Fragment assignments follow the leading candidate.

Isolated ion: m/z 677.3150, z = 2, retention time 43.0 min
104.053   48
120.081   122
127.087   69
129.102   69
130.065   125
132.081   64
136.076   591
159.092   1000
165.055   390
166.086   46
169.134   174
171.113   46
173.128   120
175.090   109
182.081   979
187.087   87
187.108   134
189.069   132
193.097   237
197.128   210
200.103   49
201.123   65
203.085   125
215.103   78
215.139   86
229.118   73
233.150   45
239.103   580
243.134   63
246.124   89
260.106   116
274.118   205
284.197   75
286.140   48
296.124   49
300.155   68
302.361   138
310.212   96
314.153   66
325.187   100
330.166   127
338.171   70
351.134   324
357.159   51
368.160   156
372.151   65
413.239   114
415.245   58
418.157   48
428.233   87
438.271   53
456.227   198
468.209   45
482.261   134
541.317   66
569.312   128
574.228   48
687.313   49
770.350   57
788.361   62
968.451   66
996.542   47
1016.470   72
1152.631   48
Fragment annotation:
104.053 → imm(M)
136.076 → imm(Y)
159.092 → imm(W)
182.081 → y1
189.069 → b2
260.106 → b3
286.140 → int(IGD)
310.212 → int(PVI)
325.187 → int(GAPV)
357.159 → b4
368.160 → y2
428.233 → a5
456.227 → b5
482.261 → int(PVIGD)
541.317 → a6
569.312 → b6
968.451 → b11-H2O
First choice: MGAPVIGDSASWY
Confidence: highly likely, 90%
Mods: none
Formula: C61H88N14O19S
Bond coverage: 7 of 12
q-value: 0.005
Cleavage: one end was not made by the enzyme

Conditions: Sample from Legionella pneumophila. The proteins underwent trypsin digestion. Setup: Q Exactive, HCD.